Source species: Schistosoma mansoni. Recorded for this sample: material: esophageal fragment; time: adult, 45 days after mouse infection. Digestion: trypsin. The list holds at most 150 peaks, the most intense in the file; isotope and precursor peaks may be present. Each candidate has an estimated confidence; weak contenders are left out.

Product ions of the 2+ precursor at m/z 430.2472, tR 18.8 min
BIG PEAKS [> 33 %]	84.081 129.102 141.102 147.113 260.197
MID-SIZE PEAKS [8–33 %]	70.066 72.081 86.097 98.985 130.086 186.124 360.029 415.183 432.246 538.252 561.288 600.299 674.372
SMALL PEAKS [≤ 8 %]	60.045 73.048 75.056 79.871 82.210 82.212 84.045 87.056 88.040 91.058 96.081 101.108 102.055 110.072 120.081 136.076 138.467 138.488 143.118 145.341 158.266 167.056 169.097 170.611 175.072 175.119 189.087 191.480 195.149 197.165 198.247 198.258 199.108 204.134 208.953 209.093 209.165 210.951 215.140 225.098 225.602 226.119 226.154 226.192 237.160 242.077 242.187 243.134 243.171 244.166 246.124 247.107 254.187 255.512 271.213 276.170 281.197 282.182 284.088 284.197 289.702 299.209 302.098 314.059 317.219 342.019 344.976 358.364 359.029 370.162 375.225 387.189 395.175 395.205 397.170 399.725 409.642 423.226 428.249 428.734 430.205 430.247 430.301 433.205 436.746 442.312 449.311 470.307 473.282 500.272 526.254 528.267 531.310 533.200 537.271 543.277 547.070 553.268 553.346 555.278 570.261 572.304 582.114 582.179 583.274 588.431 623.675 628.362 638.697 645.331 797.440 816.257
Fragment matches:
imm K-NH3 84.081
y(2) 260.197
y(1)-H2O 129.102
y(1) 147.113
b(1) 186.124
y(6) 674.372
imm L/I 86.097
y(1)-NH3 130.086
y(5) 561.288
b(5) 600.299
internal-LEGD 415.183
y(4) 432.246
y(2)-H2O 242.187
internal-EGD 302.098
y(5)-H2O 543.277
imm D 88.040
imm E-H2O 84.045
b(2)-NH3 282.182
imm E 102.055
imm K 101.108
b(2)-H2O 281.197
b(2) 299.209
internal-EGD-H2O 284.088
a(2) 271.213
b(5)-NH3 583.274
y(2)-NH3 243.171
prec++ 430.247
b(3) 428.249
a(5) 572.304
y(3) 375.225
Sequences that fit: {"[Carbamidomethyl]-KLEGDLK": "85%"}
Modified residues: carbamidomethylation on the N-terminus
Monoisotopic mass: 858.4811 Da